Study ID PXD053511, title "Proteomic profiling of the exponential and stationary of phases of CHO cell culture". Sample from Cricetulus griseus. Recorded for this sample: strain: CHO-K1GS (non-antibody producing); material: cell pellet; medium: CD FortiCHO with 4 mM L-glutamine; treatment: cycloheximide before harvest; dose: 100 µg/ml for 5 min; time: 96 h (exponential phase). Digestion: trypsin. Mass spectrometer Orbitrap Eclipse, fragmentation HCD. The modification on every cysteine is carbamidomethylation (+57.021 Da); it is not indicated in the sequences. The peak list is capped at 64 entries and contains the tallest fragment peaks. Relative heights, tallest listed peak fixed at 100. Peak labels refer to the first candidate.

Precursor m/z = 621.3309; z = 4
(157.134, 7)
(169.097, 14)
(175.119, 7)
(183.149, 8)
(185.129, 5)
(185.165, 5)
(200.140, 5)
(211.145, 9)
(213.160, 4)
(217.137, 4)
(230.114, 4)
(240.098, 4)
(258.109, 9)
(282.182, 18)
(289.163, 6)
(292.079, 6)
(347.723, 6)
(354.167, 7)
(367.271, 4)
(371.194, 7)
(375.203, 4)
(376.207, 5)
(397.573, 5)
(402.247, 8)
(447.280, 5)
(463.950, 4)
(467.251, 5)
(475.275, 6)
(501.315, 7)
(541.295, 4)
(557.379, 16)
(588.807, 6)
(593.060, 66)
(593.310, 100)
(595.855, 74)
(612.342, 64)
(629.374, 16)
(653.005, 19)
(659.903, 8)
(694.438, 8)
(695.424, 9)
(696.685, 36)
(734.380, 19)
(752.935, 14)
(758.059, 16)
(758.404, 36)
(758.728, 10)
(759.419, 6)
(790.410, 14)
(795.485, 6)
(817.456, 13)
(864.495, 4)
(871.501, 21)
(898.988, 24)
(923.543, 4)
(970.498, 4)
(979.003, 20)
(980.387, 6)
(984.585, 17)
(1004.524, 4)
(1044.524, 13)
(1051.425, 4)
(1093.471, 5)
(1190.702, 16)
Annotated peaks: int(AI-CO) (157.134); int(PA) (169.097); y_1 (175.119); a_2 (183.149); int(AI) (185.129); int(VI-CO) (185.165); int(AK) (200.140); b_2 (211.145); int(VI) (213.160); int(QT) (230.114); b_3 (282.182); int(MC) (292.079); y_6 2+ (347.723); y_11 3+ (397.573); y_13 3+ (463.950); y_5 (557.379); y_21 4+ (593.060); y_21 4+ 13C (593.310); y_11 2+ (595.855); y_17 3+ (653.005); y_12 2+ (659.903); y_6 (694.438); y_13 2+ (695.424); y_18 3+ (696.685); y_19 3+ (734.380); y_14 2+ (752.935); y_20 3+ (758.059); y_21 3+ (790.410); y_7 (795.485); y_15 2+ (817.456); y_16 2+ (898.988); y_8 (923.543); y_17-NH3 2+ (970.498); y_17 2+ (979.003); y_18 2+ (1044.524); b_9 (1093.471); y_11 (1190.702)
Suggested sequence: LPAIMCYEDAKPGLQTHGVIIR - 99%
Modified residues: only the fixed ones | Chemical formula: C110H180N30O31S2 | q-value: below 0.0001 | Order taken from the database: P12-L14, G18-I21
Likely co-fragmented peptide: QEILEQVLNR (2+, m/z 621.35): b_2 (258.109); y_2 (289.163); b_3 (371.194); y_3 (402.247); y_4 (501.315); y_5 (629.374); y_7 (871.501); y_8 (984.585)